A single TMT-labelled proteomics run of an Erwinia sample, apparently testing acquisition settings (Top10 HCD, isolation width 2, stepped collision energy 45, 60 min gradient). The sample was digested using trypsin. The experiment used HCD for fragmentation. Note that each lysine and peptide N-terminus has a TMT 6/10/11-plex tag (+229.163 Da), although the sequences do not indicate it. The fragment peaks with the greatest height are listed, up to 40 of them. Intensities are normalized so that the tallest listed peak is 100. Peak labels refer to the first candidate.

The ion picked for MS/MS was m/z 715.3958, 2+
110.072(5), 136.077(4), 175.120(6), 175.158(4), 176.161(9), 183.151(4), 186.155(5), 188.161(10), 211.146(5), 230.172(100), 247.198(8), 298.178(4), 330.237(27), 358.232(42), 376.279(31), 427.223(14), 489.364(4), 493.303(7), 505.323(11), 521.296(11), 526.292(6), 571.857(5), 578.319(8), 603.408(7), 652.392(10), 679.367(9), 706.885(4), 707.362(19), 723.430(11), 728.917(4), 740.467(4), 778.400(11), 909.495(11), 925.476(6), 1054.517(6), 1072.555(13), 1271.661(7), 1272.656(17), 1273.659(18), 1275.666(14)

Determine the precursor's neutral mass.
Mass (neutral) 1428.777 Da, computed as (m/z − 1.00728) × 2.

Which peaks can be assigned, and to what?
376.279 y1
505.323 y2
652.392 y3
723.430 y4
909.495 y6
1072.555 y7
358.232 b1
521.296 b2
578.319 b3
707.362 b4
778.400 b5
925.476 b6
1054.517 b7
330.237 a1
493.303 a2
679.367 a4
706.885 p-NH3++
136.077 imm Y
230.172 cleaved tag

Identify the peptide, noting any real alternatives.
- QYGEAFEK, probability 99%

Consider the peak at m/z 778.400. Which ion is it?
m/z 778.400 is identified as b5, representing the first 5 residues (QYGEA), charge 1+.